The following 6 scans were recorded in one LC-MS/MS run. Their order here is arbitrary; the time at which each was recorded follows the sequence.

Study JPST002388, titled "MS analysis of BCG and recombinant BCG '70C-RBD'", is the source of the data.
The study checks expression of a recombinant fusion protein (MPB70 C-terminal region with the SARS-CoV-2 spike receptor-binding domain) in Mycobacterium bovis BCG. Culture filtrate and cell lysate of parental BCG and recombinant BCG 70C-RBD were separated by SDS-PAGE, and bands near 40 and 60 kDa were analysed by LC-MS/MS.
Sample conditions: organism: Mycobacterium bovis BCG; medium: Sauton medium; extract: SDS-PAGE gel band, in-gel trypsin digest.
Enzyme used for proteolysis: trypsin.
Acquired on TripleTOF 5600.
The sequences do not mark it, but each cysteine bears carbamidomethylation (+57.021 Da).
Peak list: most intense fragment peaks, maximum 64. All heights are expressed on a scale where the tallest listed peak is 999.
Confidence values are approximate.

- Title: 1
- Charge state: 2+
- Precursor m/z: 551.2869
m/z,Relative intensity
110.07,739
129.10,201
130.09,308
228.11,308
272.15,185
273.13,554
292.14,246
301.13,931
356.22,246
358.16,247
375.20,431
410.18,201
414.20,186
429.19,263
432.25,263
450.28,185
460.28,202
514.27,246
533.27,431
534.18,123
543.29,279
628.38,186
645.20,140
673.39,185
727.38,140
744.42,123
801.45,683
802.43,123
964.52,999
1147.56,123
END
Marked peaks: [(110.07, "immonium H"), (129.10, "y1-H2O"), (130.09, "y1-NH3"), (301.13, "b2"), (414.20, "int. QGLD"), (429.19, "b4"), (432.25, "y4"), (543.29, "y5-NH3"), (673.39, "y6"), (801.45, "y8"), (964.52, "y9")]
Shortlist:
* HYGALQGLDK (0.99)
tR = 14.8 min

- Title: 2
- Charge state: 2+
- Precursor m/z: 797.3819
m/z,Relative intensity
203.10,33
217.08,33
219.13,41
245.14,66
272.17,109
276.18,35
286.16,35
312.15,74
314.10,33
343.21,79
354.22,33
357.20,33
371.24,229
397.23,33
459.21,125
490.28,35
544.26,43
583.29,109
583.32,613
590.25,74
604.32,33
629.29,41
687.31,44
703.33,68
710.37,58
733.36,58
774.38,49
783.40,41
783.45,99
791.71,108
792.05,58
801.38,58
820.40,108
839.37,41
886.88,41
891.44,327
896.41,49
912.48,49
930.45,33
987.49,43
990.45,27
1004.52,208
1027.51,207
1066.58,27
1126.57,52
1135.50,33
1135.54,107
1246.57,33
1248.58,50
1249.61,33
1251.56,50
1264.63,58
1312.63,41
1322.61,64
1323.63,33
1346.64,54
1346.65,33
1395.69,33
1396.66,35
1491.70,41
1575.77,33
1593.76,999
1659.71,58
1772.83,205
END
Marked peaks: [(217.08, "b2"), (272.17, "y2"), (312.15, "b3-H2O"), (343.21, "y3"), (459.21, "b4"), (490.28, "y4"), (590.25, "b5"), (604.32, "y5"), (703.33, "b6"), (733.36, "y6"), (774.38, "b7"), (820.40, "y7"), (891.44, "y8"), (987.49, "y9-NH3"), (990.45, "b9"), (1004.52, "y9"), (1135.54, "y10"), (1246.57, "y11-H2O"), (1251.56, "b11"), (1322.61, "b12"), (1593.76, "precursor")]
Shortlist:
* DTLEMIASENFAPR (0.99)
tR = 23.5 min

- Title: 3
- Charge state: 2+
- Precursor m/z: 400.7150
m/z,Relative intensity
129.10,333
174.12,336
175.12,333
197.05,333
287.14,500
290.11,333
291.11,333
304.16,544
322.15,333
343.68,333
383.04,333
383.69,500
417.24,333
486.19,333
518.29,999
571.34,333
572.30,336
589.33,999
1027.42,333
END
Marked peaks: [(175.12, "y1"), (287.14, "y2-NH3"), (304.16, "y2"), (417.24, "y3"), (518.29, "y4"), (572.30, "y5-NH3"), (589.33, "y5")]
Shortlist:
* NPATIER (0.99)
tR = 11.2 min

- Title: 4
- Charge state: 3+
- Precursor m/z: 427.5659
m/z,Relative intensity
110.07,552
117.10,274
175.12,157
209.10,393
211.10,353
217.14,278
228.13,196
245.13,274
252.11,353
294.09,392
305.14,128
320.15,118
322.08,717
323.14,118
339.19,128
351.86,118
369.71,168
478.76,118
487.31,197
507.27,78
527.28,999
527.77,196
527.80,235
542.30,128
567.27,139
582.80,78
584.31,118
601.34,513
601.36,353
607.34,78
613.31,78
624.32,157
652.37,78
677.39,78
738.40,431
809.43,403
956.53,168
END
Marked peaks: [(110.07, "immonium H"), (175.12, "y1"), (209.10, "int. AH"), (211.10, "b2-NH3"), (228.13, "b2"), (252.11, "int. HN"), (351.86, "y9 3+"), (369.71, "y6 2+"), (478.76, "y8 2+"), (527.28, "y9 2+"), (567.27, "int. PFAHN"), (582.80, "y10-NH3 2+"), (584.31, "y5-NH3"), (601.34, "y5"), (738.40, "y6"), (809.43, "y7")]
Shortlist:
* VQPFAHNLAQR (0.99)
tR = 15.0 min

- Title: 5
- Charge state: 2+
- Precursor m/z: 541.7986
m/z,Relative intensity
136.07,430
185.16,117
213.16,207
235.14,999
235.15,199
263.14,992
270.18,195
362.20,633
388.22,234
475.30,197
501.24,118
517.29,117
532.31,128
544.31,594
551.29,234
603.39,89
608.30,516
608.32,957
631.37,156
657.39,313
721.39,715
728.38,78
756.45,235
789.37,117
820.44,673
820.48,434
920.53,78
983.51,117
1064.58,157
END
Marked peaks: [(136.07, "immonium Y"), (185.16, "int. VI-CO"), (213.16, "int. VI"), (235.14, "a2"), (263.14, "b2"), (270.18, "int. VIG"), (388.22, "y4-CH4SO"), (532.31, "b5"), (551.29, "y5"), (603.39, "a6"), (608.32, "y6"), (631.37, "b6"), (657.39, "y7-CH4SO"), (721.39, "y7"), (756.45, "y8-CH4SO"), (820.44, "y8"), (983.51, "y9")]
Shortlist:
* VYVIGVGM[Oxidation]TK (0.99)
tR = 17.3 min

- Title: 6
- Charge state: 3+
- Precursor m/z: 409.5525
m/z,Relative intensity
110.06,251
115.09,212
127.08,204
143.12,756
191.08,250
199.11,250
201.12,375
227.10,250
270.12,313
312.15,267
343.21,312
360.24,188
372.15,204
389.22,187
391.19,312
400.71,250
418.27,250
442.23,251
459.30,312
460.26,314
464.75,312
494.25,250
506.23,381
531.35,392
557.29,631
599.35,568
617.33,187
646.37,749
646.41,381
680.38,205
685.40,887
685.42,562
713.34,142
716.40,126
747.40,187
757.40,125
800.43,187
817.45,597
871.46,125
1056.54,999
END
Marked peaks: [(143.12, "a2"), (343.21, "y6 2+"), (360.24, "y3"), (400.71, "y7 2+"), (459.30, "y4"), (464.75, "y9 2+"), (685.40, "y6"), (800.43, "y7"), (871.46, "y8"), (1056.54, "y11")]
Shortlist:
* GLGAGADPEVGRK (0.99)
tR = 12.8 min